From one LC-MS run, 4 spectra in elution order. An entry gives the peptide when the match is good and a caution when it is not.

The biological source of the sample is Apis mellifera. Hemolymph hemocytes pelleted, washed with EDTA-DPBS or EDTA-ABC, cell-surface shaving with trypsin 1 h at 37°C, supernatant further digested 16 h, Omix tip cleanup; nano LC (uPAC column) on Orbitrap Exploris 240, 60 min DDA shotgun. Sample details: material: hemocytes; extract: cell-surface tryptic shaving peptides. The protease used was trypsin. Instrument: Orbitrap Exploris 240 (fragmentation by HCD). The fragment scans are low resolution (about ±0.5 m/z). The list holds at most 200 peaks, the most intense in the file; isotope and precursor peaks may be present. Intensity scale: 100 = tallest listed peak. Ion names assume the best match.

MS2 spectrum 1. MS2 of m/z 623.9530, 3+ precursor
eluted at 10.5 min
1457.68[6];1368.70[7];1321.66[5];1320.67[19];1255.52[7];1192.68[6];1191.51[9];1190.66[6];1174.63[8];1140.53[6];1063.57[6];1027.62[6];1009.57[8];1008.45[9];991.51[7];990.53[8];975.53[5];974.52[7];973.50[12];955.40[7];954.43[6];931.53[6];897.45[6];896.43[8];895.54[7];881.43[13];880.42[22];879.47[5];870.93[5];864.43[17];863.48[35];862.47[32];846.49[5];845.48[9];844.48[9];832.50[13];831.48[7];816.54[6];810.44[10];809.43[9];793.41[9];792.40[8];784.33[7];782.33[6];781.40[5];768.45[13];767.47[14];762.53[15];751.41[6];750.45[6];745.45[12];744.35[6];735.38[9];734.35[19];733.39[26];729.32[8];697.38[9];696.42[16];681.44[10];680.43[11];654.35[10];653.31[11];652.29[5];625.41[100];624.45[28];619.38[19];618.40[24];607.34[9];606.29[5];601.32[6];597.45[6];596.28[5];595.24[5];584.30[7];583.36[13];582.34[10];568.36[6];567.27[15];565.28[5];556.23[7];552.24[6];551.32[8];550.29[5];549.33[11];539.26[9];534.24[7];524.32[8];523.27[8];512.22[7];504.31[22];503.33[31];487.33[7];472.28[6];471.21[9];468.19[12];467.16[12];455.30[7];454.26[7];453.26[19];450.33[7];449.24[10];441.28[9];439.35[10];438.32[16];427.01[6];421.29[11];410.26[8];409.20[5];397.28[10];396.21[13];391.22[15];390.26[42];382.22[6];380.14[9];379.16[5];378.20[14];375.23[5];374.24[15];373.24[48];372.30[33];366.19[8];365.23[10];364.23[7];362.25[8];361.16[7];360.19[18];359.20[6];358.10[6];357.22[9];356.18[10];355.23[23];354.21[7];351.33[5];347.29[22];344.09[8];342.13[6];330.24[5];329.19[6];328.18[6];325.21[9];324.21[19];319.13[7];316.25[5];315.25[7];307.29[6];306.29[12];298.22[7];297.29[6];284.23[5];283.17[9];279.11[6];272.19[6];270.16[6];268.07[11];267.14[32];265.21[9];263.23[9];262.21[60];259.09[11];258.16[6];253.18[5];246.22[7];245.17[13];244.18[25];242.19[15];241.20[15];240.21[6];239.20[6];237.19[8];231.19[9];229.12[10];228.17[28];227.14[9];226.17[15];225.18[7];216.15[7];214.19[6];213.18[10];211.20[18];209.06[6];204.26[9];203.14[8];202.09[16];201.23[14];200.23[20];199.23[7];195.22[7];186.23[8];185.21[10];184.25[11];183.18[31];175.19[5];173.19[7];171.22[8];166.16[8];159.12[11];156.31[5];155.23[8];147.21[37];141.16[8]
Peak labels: y1 at 147.21, a2 at 200.23, b2-NH3 at 211.20, b2 at 228.17, y2 at 262.21, b3-NH3 at 298.22, b3 at 315.25, y3-NH3 at 373.24, y3-NH3 M+1 at 374.24, y3 at 390.26, y3 M+1 at 391.22, y4 at 503.33, b5 at 551.32, y5 at 618.40, b6 at 680.43, y6 at 733.39, b7-NH3 at 792.40, b7 at 809.43, y7 at 862.47, b8 at 880.42, b8 M+1 at 881.43, y8 at 990.53, b9 at 1008.45, y10 at 1190.66
Candidate: INSVHEEAQEDDIQDK
How sure: 0.99
Other possibilities: none found
Chemical formula: C76H120N22O33; Calculated monoisotopic mass: 1868.8388 Da; Explained intensity: 22%; Bonds covered: 13 of 15; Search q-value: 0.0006; Order not fixed by the main ion series: I1-N2, V4-H5

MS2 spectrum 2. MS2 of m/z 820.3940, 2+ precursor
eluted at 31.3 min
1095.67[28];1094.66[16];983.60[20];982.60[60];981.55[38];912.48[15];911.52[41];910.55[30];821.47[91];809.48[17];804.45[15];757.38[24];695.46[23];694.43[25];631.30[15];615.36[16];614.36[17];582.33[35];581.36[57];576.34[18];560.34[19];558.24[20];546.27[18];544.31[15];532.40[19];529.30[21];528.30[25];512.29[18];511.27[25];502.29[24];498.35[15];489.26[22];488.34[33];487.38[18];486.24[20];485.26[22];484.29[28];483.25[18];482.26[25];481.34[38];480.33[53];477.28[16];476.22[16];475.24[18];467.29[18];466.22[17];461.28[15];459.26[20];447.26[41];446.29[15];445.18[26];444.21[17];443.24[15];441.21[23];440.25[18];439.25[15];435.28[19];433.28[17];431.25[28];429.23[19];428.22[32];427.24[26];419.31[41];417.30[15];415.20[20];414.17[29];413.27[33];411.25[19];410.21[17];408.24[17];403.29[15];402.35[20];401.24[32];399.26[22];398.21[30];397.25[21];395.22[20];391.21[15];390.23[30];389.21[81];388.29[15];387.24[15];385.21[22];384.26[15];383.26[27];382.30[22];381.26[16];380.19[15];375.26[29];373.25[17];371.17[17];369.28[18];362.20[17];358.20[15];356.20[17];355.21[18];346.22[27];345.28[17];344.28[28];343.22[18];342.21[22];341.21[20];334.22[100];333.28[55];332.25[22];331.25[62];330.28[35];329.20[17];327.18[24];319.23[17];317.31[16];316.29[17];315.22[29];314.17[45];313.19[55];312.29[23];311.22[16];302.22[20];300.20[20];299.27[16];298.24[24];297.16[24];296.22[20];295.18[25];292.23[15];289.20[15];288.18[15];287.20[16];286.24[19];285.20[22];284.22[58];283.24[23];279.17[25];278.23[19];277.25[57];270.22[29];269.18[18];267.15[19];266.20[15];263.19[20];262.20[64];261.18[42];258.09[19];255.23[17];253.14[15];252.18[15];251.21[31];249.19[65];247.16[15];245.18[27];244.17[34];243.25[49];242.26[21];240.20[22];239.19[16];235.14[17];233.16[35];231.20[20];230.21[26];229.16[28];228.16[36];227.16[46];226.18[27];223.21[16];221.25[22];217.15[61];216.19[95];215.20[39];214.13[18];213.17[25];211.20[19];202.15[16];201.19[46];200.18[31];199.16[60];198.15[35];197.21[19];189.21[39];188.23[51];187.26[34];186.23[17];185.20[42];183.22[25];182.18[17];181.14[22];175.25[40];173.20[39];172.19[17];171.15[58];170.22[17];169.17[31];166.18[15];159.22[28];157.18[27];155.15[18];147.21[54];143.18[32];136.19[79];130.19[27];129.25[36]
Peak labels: y1 at 147.21, a2 at 188.23, b2-H2O at 198.15, b2-NH3 at 199.16, b2 at 216.19, y2 at 262.20, b3-H2O at 313.19, b3 at 331.25, y3 at 333.28, a4 at 417.30, b4-H2O at 427.24, b4-NH3 at 428.22, b4 at 445.18, y4 at 480.33, b5-H2O at 528.30, b5 at 546.27, y5 at 581.36, y6 at 694.43, y7 at 809.48, y8 at 910.55, y9 at 981.55, y10 at 1094.66
Candidate: NTDNTLATDITFADK
How sure: 0.99
Other possibilities: none found
Chemical formula: C69H110N18O28; Calculated monoisotopic mass: 1638.7737 Da; Explained intensity: 17%; Bonds covered: 13 of 14; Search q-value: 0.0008; Order not fixed by the main ion series: N1-T2

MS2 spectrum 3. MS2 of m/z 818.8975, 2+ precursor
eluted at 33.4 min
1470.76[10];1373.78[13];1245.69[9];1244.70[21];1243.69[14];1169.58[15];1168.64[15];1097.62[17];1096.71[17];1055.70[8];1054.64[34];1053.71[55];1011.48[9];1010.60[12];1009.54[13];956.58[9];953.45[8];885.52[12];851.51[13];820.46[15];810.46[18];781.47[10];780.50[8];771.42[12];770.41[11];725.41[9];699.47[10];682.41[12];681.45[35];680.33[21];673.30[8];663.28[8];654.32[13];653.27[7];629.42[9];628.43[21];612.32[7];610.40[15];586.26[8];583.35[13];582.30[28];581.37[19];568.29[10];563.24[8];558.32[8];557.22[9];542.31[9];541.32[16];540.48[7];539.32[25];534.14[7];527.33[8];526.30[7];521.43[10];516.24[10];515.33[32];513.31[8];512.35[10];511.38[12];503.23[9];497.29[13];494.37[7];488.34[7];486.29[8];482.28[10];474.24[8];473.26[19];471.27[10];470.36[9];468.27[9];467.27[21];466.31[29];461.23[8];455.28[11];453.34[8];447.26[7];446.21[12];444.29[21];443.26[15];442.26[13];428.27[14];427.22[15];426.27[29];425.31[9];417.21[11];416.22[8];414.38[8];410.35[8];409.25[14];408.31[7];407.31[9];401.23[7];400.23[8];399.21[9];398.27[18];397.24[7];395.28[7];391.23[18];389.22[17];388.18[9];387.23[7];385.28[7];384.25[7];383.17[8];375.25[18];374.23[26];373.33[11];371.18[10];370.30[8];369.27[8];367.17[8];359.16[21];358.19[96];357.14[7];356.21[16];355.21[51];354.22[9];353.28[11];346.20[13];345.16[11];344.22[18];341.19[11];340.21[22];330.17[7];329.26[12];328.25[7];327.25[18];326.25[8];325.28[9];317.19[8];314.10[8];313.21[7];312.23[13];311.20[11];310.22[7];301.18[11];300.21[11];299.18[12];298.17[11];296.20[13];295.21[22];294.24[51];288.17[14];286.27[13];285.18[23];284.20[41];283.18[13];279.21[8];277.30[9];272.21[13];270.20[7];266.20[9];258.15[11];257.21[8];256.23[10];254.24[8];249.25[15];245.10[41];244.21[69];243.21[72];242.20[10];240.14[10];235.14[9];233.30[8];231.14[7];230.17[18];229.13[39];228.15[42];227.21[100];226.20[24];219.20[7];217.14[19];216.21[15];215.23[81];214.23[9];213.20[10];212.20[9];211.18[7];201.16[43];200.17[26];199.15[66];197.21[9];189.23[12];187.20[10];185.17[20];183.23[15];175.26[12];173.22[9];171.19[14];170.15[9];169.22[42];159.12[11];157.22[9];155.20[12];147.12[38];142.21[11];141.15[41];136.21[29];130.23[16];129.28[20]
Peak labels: a2 at 141.15, y1 at 147.12, b2 at 169.22, b3 at 266.20, y2 at 294.24, a4 at 367.17, b4 at 395.28, y3 at 409.25, y4 at 466.31, y5-H2O at 563.24, y5 at 581.37, y6 at 680.33
Candidate: PAPEFSGTAVVDGDFK
How sure: 0.80
Other possibilities: none of these [0.20]

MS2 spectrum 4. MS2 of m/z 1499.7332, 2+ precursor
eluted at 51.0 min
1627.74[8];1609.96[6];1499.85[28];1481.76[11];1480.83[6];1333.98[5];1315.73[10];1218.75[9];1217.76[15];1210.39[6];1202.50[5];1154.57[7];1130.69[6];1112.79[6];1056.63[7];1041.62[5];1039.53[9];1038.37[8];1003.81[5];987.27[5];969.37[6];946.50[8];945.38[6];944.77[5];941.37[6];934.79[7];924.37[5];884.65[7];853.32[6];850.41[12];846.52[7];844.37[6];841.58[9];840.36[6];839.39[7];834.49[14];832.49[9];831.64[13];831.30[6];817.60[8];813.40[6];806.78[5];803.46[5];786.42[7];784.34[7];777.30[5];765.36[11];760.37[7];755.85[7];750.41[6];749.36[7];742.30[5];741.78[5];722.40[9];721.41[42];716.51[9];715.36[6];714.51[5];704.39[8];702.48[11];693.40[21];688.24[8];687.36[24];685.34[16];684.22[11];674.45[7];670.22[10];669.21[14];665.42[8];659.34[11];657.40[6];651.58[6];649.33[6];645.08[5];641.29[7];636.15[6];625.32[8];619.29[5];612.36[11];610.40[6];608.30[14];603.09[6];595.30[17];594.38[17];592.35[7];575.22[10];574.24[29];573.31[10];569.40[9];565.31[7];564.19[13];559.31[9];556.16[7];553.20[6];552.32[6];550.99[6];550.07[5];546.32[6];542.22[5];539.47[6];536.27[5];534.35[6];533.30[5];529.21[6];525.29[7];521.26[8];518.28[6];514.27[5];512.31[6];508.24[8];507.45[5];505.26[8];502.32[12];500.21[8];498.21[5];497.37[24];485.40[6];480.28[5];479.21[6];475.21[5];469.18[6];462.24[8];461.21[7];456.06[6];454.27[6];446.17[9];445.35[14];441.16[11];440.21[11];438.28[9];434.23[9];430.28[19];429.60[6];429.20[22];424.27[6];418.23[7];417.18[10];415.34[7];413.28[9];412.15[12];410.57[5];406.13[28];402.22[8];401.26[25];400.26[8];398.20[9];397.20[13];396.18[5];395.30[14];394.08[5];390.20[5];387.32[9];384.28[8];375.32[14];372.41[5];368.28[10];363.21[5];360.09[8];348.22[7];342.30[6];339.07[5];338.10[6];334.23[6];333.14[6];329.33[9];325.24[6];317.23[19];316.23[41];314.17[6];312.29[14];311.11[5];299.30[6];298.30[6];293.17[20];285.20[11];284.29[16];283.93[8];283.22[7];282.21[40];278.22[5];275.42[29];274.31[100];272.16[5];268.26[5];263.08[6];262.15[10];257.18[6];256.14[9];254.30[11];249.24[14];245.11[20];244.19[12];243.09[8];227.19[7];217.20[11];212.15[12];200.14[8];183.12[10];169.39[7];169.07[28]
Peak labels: a2 at 217.20, b2-H2O at 227.19, b2 at 245.11, b3-H2O at 298.30, b3 at 316.23, a4 at 401.26, b4 at 429.20, y4 at 502.32, y5 at 573.31, b5-H2O at 574.24, b5-H2O M+1 at 575.22, b5 at 592.35, y6-NH3 at 685.34, a6 at 693.40, y6 at 702.48, b6 at 721.41, b6 M+1 at 722.40, y7 at 831.64, b7 at 834.49, y10 at 1130.69, y11 at 1217.76, y11 M+1 at 1218.75, y12-NH3 at 1315.73
Candidate: FPAIYEIYPNYFFDSSVIEEAQNLK as its M+1 isotope
How sure: 0.90
Other possibilities: none found
Chemical formula: C143H201N29O42; Calculated monoisotopic mass: 2996.4484 Da; Explained intensity: 18%; Bonds covered: 12 of 24; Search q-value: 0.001; Order not fixed by the main ion series: F1-P2, Y8-D14, S16-I18, Q22-K25